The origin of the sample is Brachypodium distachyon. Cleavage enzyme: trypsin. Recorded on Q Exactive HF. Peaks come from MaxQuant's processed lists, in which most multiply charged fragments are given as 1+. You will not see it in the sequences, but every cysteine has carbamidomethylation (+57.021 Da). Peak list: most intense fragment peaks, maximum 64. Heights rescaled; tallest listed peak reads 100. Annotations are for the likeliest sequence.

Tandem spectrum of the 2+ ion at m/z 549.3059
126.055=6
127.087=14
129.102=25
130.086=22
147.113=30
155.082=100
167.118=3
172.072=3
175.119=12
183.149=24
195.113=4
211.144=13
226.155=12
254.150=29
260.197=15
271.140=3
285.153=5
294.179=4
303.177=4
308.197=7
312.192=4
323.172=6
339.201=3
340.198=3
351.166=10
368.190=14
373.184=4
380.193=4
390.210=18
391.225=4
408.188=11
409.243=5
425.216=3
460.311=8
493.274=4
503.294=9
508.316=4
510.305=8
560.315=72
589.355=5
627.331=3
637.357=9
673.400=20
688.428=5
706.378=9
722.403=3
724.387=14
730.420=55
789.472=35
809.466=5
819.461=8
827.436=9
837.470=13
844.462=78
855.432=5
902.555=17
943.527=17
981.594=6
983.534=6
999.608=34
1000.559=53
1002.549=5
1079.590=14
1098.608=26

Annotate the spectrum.
127.087 = a2; 155.082 = b2; 172.072 = int NG; 175.119 = y1; 226.155 = a3; 254.150 = b3; 271.140 = int GVN; 303.177 = y3; 340.198 = a4; 351.166 = b4-17; 368.190 = b4; 373.184 = y4-17; 390.210 = y4; 408.188 = b5-17; 425.216 = b5; 503.294 = y5; 560.315 = y6; 673.400 = y7; 730.420 = y8; 827.436 = y9-17; 844.462 = y9; 943.527 = y10; 983.534 = y11-17; 1000.559 = y11

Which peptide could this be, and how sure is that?
PGVNGLGISGAR
How sure: high